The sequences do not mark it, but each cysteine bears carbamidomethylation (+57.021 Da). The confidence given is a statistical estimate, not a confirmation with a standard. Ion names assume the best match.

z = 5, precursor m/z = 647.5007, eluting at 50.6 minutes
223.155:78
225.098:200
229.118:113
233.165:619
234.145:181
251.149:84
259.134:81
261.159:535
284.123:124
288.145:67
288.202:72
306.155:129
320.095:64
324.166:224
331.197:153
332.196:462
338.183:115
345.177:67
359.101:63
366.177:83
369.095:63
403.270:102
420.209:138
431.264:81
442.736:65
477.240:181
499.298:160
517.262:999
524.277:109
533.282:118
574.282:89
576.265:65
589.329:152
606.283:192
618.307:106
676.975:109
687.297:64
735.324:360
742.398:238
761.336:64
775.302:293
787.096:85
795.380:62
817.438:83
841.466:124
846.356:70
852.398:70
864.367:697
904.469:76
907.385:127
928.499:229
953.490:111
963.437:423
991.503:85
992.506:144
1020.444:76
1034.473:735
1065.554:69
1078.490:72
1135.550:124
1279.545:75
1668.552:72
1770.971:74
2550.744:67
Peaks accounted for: 234.145 y2 +SK | 420.209 y4 +GE | 517.262 y5 +P | 259.134 y5++ | 618.307 y6 +T | 907.385 y8 +EC | 1279.545 y12 | 324.166 b3 +VSH | 477.240 b13+++ | 574.282 b16+++ +FGS | 345.177 y3-H2O | 306.155 b3-H2O | 852.398 b16-NH3++ | 1078.490 prec+++ | 284.123 int. PGE | 338.183 int. SHI | 366.177 int. HEV
Rank 1: VSHITFAHEVGHNFGSPHDSGIECTPGESK (confidence 90%)
Modified residues: only the fixed ones; Calculated mass: 3232.4632 Da; Mass error: +1.2 ppm; Backbone bonds with an ion: 9 of 29; From protein: Disintegrin and metalloproteinase domain-containing protein 10 (adam10a, A0A8C4GXJ2); Residues: 410-439; Measured neutral mass: 3232.467 Da

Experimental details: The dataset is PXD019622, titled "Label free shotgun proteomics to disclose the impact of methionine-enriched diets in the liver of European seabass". Sample: Dicentrarchus labrax. The sample: material: liver; time: 85 days of feeding. Digestion of the proteins employed trypsin. Acquisition was done on Q Exactive.